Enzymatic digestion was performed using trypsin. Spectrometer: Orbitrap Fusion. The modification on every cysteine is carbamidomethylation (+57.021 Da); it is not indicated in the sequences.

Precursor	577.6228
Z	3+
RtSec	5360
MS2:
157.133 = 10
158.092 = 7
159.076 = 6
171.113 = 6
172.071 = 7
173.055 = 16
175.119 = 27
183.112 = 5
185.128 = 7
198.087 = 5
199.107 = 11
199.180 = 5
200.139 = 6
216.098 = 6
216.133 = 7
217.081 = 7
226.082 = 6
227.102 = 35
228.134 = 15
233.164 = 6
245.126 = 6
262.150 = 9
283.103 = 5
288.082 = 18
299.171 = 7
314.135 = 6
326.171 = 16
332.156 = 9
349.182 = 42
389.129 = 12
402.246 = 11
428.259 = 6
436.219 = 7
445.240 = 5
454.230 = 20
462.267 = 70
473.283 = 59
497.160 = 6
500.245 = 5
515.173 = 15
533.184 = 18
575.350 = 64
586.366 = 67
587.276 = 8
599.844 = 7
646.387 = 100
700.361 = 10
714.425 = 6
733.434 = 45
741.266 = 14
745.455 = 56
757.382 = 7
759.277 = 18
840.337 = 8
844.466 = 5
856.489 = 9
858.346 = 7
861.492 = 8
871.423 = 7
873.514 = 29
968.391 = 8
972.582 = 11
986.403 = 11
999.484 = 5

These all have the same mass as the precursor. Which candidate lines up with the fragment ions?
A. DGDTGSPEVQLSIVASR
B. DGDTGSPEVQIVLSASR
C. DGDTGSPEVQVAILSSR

C, that is, DGDTGSPEVQVAILSSR. Number of matched b and y ions: 13 for A, 13 for B and 17 for C.

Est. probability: 0.99
Marked peaks:
m/z 157.133: internal AI-CO
m/z 158.092: y_1-NH3
m/z 159.076: internal TG
m/z 171.113: internal VA
m/z 173.055: b_2
m/z 175.119: y_1
m/z 185.128: internal AI
m/z 199.107: internal PE-CO
m/z 200.139: internal VQ-CO
m/z 217.081: internal DT
m/z 227.102: internal PE
m/z 228.134: internal VQ
m/z 245.126: y_2-NH3
m/z 262.150: y_2
m/z 288.082: b_3
m/z 299.171: internal QVA
m/z 314.135: internal SPE
m/z 326.171: internal PEV
m/z 332.156: y_3-NH3
m/z 349.182: y_3
m/z 389.129: b_4
m/z 428.259: y_8-H2O 2+
m/z 445.240: y_4-NH3
m/z 454.230: internal PEVQ
m/z 462.267: y_4
m/z 515.173: b_6-H2O
m/z 533.184: b_6
m/z 575.350: y_5
m/z 599.844: y_11 2+
m/z 646.387: y_6
m/z 741.266: b_8-H2O
m/z 745.455: y_7
m/z 759.277: b_8
m/z 840.337: b_9-H2O
m/z 856.489: y_8-NH3
m/z 858.346: b_9
m/z 873.514: y_8
m/z 968.391: b_10-H2O
m/z 972.582: y_9
m/z 986.403: b_10
Likely co-fragmented peptide: GASKGEGLGNQFLANIR (3+, m/z 577.98): b_3 216.098, y_3 402.246, y_4 473.283, y_5 586.366, b_7 587.276, b_8 700.361, y_6 733.434, b_9 757.382, y_7 861.492, b_10 871.423, b_11 999.484